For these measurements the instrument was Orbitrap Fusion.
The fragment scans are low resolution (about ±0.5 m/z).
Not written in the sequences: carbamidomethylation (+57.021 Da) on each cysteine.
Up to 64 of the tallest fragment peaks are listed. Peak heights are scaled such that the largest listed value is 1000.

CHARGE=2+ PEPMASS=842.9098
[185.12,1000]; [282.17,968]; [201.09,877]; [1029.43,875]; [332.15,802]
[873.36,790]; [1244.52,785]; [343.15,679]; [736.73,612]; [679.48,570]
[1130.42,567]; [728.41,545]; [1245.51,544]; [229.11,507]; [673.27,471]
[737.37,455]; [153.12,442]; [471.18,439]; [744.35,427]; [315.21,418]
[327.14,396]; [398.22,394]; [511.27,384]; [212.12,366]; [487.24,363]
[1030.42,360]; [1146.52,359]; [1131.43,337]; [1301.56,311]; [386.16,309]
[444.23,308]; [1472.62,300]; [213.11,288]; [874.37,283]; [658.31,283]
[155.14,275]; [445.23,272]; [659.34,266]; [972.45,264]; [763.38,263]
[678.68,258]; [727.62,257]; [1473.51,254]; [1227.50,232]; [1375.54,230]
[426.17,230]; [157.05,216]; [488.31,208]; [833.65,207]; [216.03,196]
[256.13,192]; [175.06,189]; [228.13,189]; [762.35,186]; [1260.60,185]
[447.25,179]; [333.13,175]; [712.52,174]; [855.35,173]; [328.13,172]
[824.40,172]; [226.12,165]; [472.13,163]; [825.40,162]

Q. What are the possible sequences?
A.
1. VLPMNTGVEAGETACK[Label:13C(6)15N(2)] (high)

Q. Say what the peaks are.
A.
155.14  y1
315.21  y2
386.16  y3
487.24  y4
673.27  y6
744.35  y7
873.36  y8
972.45  y9
1029.43  y10
1130.42  y11
1244.52  y12
1375.54  y13
1472.62  y14
736.73  y14++
213.11  b2
855.35  y8-H2O
1227.50  y12-NH3
185.12  a2
282.17  a3
833.65  prec-H2O++
874.37  y8 13C
1030.42  y10 13C
1131.43  y11 13C
1245.51  y12 13C
1473.51  y14 13C

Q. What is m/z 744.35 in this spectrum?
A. m/z: 744.35 | Ion: y7 | Description: the last 7 residues (AGETACK), charge 1+

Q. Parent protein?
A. Ornithine aminotransferase, mitochondrial (OAT, P04181), residues 136 to 151.

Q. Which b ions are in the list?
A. b2.